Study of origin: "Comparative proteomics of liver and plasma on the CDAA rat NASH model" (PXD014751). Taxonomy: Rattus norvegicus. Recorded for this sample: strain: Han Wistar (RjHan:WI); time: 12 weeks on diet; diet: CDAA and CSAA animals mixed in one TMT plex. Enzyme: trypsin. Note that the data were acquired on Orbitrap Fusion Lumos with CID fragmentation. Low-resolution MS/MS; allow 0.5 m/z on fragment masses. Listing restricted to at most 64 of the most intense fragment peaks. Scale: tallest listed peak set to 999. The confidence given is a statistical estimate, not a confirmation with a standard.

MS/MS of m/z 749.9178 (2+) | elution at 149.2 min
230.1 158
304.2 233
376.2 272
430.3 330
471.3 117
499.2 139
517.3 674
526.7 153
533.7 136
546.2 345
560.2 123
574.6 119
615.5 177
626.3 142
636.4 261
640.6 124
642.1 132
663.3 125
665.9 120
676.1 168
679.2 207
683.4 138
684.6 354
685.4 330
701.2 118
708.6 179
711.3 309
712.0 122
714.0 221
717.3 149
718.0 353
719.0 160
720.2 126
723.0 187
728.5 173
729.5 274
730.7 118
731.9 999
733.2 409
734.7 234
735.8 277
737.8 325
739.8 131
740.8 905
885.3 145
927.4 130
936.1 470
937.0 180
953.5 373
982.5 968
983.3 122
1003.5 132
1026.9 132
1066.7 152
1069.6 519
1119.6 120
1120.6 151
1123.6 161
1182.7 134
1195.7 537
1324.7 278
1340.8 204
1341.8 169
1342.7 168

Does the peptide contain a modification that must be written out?
Yes, a TMT 6/10/11-plex tag on the N-terminus.

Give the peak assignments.
m/z 304.2: y(2)
m/z 430.3: b(2)
m/z 499.2: b(3)-H2O
m/z 517.3: b(3)
m/z 546.2: y(4)
m/z 683.4: a(5)
m/z 711.3: b(5)
m/z 740.8: precursor-H2O++
m/z 885.3: y(7)
m/z 953.5: b(7)
m/z 982.5: y(8)
m/z 1066.7: b(8)
m/z 1069.6: y(9)
m/z 1182.7: y(10)
m/z 1195.7: b(9)
m/z 1324.7: b(10)

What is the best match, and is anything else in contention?
(tmt)-SLSPPLELEER
Estimated confidence: almost certain, 99%

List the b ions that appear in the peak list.
b2, b3, b5, b7, b8, b9 and b10.

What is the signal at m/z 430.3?
The identity of the m/z 430.3 peak is b(2): the first 2 residues (SL), charge 1+.